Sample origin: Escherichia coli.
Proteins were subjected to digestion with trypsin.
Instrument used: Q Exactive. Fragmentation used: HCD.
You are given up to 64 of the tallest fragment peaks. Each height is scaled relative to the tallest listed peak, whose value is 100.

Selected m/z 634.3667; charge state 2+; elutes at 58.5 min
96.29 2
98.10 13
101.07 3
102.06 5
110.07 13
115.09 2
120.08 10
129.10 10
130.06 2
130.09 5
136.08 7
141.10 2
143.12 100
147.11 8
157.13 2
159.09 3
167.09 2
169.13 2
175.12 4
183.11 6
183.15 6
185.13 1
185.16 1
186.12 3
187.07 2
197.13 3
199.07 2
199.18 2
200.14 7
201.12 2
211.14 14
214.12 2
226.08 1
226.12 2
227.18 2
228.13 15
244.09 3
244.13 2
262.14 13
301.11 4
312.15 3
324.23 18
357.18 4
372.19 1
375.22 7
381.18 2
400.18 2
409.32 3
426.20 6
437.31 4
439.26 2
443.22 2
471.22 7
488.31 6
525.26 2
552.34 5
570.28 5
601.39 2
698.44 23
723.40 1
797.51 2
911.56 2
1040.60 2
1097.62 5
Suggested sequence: [Carbamidomethyl]-LGENVPLLIDK [0.90]
Mods: carbamidomethylation on the N-terminus; Elemental formula: C57H98N14O18; Precursor mass error: +0.4 ppm; Share of listed intensity explained: 75%; Bonds covered: 10 of 10; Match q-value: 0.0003; Protein: Uncharacterized protein YibT (yibT, P0C265); Protein positions: 4-14; Organism: Escherichia coli; Precursor neutral mass: 1266.719 Da
What each peak is: y1 147.11; y2 262.14; y3 375.22; y4 488.31; y5 601.39; y6 698.44; y7 797.51; y8 911.56; y9 1040.60; y10 1097.62; b2 228.13; b3 357.18; b4 471.22; b5 570.28; y1-H2O 129.10; y1-NH3 130.09; y2-H2O 244.13; a1 143.12; a2 200.14; a4 443.22; internal VP-CO 169.13; internal PL-CO 183.15; internal NV-CO 186.12; internal GE 187.07; internal VP 197.13; internal LL-CO 199.18; internal PL 211.14; internal NV 214.12; internal EN-H2O 226.08; internal LL 227.18; internal EN 244.09; internal GEN 301.11; internal PLL 324.23; internal GENV 400.18; internal PLLI 437.31; internal PLLID 552.34; immonium E 102.06